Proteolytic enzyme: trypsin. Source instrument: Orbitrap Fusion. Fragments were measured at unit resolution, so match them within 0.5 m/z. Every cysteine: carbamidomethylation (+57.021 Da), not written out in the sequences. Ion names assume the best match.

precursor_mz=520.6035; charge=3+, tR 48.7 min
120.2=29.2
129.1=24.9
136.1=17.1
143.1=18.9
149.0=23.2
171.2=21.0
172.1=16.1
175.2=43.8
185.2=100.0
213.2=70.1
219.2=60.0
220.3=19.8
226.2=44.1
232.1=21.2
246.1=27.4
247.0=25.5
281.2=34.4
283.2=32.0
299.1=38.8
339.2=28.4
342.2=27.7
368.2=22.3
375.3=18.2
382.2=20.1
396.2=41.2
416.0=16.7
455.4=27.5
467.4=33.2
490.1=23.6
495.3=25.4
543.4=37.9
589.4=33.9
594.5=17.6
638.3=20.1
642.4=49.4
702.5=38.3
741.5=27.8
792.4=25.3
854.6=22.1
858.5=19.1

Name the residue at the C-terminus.
Residue: arginine (R).

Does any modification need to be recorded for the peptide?
No, nothing to report.

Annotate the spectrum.
mz,ion
129.1,a1
136.1,b2^2
175.2,y1
342.2,b3
375.3,y3
455.4,b4
589.4,y5
702.5,y6 or y12^2
858.5,b7

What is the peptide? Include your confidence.
#1 RNALNCELVDSLR, firm

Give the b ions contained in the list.
b2, b3, b4 and b7.

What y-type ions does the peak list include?
y1, y3 and y5.